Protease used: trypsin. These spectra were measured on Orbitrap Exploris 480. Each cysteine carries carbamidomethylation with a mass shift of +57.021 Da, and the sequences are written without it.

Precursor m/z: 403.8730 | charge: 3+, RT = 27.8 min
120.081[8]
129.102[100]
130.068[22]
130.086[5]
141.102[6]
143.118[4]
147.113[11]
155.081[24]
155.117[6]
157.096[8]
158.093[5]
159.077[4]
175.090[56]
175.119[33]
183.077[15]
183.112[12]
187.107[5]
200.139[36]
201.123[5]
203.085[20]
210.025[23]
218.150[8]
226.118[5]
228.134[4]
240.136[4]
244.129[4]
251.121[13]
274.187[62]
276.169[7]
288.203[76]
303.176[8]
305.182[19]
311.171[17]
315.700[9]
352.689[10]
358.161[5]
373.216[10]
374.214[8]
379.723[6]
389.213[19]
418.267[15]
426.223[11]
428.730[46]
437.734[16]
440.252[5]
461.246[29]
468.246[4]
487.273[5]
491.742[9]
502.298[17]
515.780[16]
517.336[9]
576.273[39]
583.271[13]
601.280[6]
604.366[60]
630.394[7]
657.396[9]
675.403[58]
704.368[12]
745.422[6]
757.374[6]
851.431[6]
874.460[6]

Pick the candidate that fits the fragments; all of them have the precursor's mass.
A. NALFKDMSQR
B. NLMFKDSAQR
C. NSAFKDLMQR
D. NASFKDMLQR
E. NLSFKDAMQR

B, sequence NLMFKDSAQR. A count of matched b and y ions gives 2 for A, 11 for B, 2 for C, 2 for D and 4 for E.

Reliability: near certain, 99%
Fragment assignments: {"immonium F": 120.08, "y1-NH3": 158.09, "y1": 175.12, "a2": 200.14, "b2": 228.13, "y2": 303.18, "y6++": 352.69, "y3": 374.21, "y7++": 426.22, "y4": 461.25, "y8++": 491.74, "y5": 576.27, "y6": 704.37, "y7": 851.43}
Further peaks fit a co-eluting peptide: MASVLSAK/2 at m/z 403.73, with y1 147.11, b2 203.09, y2 218.15, y3 305.18, y4 418.27, y5 517.34, y6 604.37, y7 675.40